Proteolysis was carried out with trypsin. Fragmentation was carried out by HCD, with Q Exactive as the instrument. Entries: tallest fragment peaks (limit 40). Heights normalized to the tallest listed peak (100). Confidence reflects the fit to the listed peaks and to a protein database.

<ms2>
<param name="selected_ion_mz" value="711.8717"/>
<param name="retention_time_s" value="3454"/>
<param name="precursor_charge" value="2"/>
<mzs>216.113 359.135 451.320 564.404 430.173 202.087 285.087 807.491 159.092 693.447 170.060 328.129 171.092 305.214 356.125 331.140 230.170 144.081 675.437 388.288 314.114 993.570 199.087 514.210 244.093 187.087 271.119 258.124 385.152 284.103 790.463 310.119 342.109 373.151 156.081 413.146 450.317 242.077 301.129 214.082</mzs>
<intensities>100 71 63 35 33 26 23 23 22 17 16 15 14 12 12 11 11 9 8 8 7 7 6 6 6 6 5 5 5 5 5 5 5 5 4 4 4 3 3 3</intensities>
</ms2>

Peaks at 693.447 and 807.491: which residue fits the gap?
A difference of 114.044 is observed; it matches asparagine (N), residue mass 114.043.

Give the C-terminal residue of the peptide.
Lysine, i.e. K.

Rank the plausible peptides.
[Acetyl]-NLC[Carbamidomethyl]WNEIK[TMTpro] (confidence 0.99)

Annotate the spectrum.
159.092 imm(W), 305.214 whole tag, 413.146 b3-NH3+, 430.173 b3+, 451.320 y1+, 564.404 y2+, 675.437 y3-H2O+, 693.447 y3+, 790.463 y4-NH3+, 807.491 y4+, 993.570 y5+

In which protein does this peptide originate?
Dystrophin-related protein 2 (DRP2, Q13474), residues 80 to 87.

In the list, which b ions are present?
b3.